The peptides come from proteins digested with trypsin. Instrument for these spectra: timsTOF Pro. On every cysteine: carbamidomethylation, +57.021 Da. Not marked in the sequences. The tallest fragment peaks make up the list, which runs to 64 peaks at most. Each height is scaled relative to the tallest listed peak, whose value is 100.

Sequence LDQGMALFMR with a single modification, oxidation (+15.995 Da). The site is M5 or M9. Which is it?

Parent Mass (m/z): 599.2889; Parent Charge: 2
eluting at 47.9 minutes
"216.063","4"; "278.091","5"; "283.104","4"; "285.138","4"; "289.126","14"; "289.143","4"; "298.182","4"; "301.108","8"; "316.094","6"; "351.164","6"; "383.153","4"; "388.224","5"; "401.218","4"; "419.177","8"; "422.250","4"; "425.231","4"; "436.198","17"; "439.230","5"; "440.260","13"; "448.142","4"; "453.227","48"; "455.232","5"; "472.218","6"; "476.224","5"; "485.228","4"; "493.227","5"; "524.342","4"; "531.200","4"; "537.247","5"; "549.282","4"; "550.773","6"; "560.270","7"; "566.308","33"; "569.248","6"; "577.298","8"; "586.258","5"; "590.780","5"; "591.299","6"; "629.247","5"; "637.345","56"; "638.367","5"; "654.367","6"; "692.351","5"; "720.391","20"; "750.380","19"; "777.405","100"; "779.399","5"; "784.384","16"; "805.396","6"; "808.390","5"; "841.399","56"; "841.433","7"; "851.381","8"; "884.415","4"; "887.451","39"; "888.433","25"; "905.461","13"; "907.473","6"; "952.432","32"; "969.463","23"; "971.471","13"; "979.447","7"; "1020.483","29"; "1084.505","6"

ion(s): y3 at 453.227, y4 at 566.308 and y5 at 637.345 | fits: M5 | does not fit: M9. site: M5 | peptide: LDQGM[Oxidation]ALFMR.

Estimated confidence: 0.99
Fragment ions: 436.198 = y3-NH3 | 453.227 = y3 | 485.228 = y8++ | 549.282 = y4-NH3 | 566.308 = y4 | 590.780 = precursor-NH3++ | 637.345 = y5 | 777.405 = y7-CH4SO | 784.384 = y6 | 841.399 = y7 | 905.461 = y8-CH4SO | 952.432 = y8-NH3 | 969.463 = y8 | 1020.483 = y9-CH4SO | 1084.505 = y9